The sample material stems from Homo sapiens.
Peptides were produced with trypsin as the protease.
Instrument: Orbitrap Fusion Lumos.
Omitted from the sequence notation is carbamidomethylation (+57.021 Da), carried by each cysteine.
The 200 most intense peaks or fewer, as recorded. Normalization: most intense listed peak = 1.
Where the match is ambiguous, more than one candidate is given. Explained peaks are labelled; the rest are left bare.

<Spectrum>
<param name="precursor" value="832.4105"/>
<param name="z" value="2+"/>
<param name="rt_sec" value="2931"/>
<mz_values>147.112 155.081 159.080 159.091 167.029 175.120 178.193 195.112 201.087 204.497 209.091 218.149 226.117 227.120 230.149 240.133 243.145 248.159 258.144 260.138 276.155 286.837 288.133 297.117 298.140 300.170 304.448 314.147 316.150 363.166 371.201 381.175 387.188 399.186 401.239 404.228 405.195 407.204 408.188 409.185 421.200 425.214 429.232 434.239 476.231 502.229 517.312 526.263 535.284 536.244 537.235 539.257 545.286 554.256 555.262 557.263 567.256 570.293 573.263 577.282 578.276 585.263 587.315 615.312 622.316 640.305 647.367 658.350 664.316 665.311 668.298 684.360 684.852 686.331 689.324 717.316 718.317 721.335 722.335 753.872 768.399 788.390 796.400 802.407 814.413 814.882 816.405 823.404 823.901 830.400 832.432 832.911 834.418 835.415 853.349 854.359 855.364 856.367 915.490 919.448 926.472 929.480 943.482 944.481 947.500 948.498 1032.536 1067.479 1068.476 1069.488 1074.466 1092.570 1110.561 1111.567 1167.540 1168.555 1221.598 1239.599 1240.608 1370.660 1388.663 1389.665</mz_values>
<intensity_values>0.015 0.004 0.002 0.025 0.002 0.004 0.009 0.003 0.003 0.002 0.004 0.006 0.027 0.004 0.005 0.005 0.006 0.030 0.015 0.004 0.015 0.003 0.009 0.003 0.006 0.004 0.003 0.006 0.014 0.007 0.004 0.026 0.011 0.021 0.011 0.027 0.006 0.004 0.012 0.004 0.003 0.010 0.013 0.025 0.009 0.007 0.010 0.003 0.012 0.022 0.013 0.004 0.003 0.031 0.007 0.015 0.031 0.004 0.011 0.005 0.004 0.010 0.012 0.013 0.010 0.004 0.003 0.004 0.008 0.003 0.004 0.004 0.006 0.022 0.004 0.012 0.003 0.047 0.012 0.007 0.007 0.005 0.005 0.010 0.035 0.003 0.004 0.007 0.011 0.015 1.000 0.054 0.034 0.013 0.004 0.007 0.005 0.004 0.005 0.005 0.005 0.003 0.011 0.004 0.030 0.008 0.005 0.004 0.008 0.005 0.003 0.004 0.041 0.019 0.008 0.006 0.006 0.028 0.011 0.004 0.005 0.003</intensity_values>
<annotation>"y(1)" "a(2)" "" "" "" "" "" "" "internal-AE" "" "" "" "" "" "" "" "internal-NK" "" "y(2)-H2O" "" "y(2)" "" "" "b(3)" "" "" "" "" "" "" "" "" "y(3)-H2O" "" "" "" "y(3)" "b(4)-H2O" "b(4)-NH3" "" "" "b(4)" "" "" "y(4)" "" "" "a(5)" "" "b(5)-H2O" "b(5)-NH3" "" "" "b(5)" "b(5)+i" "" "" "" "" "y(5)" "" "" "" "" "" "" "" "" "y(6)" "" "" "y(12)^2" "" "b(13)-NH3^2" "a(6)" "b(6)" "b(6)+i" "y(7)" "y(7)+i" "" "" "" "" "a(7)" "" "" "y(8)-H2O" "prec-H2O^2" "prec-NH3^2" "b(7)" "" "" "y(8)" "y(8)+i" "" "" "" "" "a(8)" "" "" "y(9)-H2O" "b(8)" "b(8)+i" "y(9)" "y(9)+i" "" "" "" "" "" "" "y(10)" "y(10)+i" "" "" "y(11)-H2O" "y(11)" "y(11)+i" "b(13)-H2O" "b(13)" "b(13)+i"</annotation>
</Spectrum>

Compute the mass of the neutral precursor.
Taking the proton mass 1.00728 off the m/z and then multiplying by 2 gives 1662.806 Da.

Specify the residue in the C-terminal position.
Lysine (K).

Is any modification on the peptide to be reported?
Yes, the peptide has cyclisation to pyroglutamate on the N-terminus.

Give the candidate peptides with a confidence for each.
(pyro)-QANKEYLLGSTAEEK (prob. 99%)

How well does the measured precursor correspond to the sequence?
The mass error is -2.2 ppm, as the calculated m/z is 832.4123.

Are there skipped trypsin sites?
Yes, 1; the enzyme did not cut after K4.

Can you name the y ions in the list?
y1, y2, y3, y4, y5, y6, y7, y8, y9, y10, y11 and y12.